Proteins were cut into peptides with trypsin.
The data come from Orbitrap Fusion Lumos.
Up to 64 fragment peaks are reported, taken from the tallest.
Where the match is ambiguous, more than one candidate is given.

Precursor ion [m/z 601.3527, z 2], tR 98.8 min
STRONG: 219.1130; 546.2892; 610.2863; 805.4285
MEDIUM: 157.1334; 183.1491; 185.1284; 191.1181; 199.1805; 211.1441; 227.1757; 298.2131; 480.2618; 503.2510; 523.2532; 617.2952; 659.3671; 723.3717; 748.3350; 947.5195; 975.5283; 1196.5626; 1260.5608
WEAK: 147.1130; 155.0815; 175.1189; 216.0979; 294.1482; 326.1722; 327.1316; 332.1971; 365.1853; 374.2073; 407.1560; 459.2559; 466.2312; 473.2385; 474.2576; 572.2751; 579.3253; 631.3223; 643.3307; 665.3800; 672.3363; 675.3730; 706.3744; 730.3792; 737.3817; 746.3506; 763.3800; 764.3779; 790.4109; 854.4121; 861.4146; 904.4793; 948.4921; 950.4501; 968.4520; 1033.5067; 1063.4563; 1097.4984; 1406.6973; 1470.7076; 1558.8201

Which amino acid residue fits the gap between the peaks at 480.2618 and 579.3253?
A residue mass of 99.0684, that of valine (V), matches the observed gap of 99.0635.

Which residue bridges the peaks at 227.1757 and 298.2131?
Measured gap 71.0374 versus residue mass 71.0371: a match to alanine (A).

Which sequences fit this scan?
* LIAVPEVFWK	very strong, 99%

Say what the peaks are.
mz,ion
147.1130,y1
199.1805,a2
227.1757,b2
298.2131,b3
326.1722,int VPE
473.2385,int PEVF
480.2618,y3
579.3253,y4
805.4285,y6
975.5283,y8
Further peaks fit a co-eluting peptide: AFIPLYENMLSGTAM[Oxidation]K, charge 3, m/z 601.30; its peaks: b2 219.1130, y2 294.1482, b3 332.1971, y3 365.1853, y4 466.2312, y5 523.2532, y6 610.2863, y7 723.3717, y8 854.4121, y9 968.4520, y10 1097.4984, y11 1260.5608, y13 1470.7076